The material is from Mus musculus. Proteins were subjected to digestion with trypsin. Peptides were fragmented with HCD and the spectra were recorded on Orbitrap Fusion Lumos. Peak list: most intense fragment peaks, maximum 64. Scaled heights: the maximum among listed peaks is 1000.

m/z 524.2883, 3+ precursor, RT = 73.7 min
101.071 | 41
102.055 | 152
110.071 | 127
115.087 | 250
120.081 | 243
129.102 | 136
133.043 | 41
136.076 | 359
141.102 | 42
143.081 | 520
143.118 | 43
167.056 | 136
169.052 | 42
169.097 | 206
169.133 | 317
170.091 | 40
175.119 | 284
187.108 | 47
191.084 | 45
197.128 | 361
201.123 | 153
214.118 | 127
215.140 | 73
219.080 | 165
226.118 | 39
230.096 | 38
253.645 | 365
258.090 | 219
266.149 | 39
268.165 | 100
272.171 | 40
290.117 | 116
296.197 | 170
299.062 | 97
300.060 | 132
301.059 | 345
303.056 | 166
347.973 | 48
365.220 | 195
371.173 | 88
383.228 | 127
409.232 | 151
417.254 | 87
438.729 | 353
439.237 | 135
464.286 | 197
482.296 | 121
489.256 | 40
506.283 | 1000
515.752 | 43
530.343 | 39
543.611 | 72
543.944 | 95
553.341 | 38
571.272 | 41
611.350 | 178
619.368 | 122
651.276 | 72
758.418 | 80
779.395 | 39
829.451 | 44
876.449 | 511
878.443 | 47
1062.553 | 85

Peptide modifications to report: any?
Yes, as follows: carbamidomethylation on C10.

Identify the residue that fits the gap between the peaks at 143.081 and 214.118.
A difference of 71.037 is observed; it matches alanine (A), residue mass 71.037.

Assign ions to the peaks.
175.119 -> y1 +R, 409.232 -> y3 +PH, 506.283 -> y4 +P, 253.645 -> y4²⁺, 619.368 -> y5 +I, 779.395 -> y6 +C[Carbamidomethyl], 876.449 -> y7 +P, 438.729 -> y7²⁺, 1062.553 -> y9 +SV, 143.081 -> b2 +AA, 214.118 -> b3 +A, 489.256 -> y4-NH3, 115.087 -> a2, 141.102 -> internal-AP-CO, 169.097 -> internal-AP, 169.133 -> internal-PV-CO, 187.108 -> internal-VS, 197.128 -> internal-PV, 230.096 -> internal-PC[Carbamidomethyl]-CO, 258.090 -> internal-PC[Carbamidomethyl], 268.165 -> internal-APV, 296.197 -> internal-PVV, 371.173 -> internal-PC[Carbamidomethyl]I, 383.228 -> internal-PVVS, 482.296 -> internal-PVVSV, 110.071 -> immonium H, 133.043 -> immonium C(cam)

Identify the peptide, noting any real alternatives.
AAAPVVSVPC[Carbamidomethyl]IPPHR
ID confidence: confident

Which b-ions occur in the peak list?
b2 and b3.

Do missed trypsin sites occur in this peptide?
No, none.